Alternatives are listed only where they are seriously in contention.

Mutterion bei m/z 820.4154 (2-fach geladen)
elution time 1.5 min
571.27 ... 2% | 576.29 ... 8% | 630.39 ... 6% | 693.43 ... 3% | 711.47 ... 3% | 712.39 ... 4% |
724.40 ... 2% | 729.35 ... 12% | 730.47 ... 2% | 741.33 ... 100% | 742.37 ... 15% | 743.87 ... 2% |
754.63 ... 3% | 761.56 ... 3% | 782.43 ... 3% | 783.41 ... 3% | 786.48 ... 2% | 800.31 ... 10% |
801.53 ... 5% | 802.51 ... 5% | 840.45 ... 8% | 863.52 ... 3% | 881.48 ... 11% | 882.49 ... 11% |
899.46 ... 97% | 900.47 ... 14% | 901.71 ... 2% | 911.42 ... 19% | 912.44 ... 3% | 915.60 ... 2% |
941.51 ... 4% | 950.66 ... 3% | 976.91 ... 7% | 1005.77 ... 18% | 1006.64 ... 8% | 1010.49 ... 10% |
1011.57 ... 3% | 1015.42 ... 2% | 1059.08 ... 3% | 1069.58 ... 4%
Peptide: VSTDNIVAVGLNYQF [90%]
Mods: none; Elemental formula: C74H114N18O24; Monoisotopic mass: 1638.8253 Da; Matched intensity: 80%; Backbone bonds with an ion: 5 of 14; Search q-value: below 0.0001; Order taken from the database: V1-I6, G10-L11, N12-F15
Ions assigned:
y6	741.33
b9	899.46
y8	911.42
y6 13C	742.37
b9 13C	900.47
b7	729.35
b9-NH3	882.49
b9-H2O	881.48
b8	800.31
y9	1010.49
y7	840.45
b6	630.39
b11	1069.58
b7-NH3	712.39
b8-NH3	783.41
y8 13C	912.44
y9 13C	1011.57
b8-H2O	782.43
y4	571.27
b7 13C	730.47
y6-NH3	724.40

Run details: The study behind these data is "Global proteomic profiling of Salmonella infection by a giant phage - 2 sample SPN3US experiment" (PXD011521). Enzymatic digestion was performed using trypsin. Acquisition instrument: LTQ Orbitrap Velos. Fragment m/z values are accurate only to about 0.5.